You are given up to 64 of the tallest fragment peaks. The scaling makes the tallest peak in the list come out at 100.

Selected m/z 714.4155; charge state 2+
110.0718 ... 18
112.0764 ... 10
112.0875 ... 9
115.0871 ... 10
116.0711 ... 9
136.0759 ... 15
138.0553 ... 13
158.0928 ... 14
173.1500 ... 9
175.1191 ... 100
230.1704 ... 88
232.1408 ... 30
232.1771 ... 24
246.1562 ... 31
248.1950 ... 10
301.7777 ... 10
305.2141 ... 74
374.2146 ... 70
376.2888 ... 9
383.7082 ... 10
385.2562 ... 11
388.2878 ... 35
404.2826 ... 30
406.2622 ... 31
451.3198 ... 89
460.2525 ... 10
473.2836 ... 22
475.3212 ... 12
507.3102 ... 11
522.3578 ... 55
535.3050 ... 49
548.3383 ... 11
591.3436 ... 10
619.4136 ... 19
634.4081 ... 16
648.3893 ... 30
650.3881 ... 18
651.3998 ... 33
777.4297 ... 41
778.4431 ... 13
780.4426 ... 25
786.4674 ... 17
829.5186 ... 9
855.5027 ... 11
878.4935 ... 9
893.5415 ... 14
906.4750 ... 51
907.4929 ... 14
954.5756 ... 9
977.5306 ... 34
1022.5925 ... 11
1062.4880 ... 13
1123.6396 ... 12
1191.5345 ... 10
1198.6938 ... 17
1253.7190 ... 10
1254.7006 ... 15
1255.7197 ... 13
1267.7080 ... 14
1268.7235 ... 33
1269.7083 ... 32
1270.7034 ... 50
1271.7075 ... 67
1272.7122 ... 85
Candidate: (tmtpro)-TELEEAK(tmtpro) [confident]
Elemental formula: C50[13C]14H108N10[15N]4O21
Calculated mass: 1426.8165 Da
Precursor error: -0.0 ppm
Explained intensity: 29%
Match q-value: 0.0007
Measured neutral mass: 1426.816 Da
Residues whose order the peaks leave open: none
Ions assigned: cleaved tag = 305.2141, b1 = 406.2622, y1 = 451.3198, a2 = 507.3102, y2 = 522.3578, b2 = 535.3050, b3 = 648.3893, y3 = 651.3998, b4 = 777.4297, y4 = 780.4426, b5 = 906.4750

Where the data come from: In terms of species, the sample is from Arabidopsis thaliana. Experimental condition: material: seedlings; medium: MS solid medium. Enzyme: trypsin. Acquisition details: instrument Q Exactive HF, fragmentation HCD.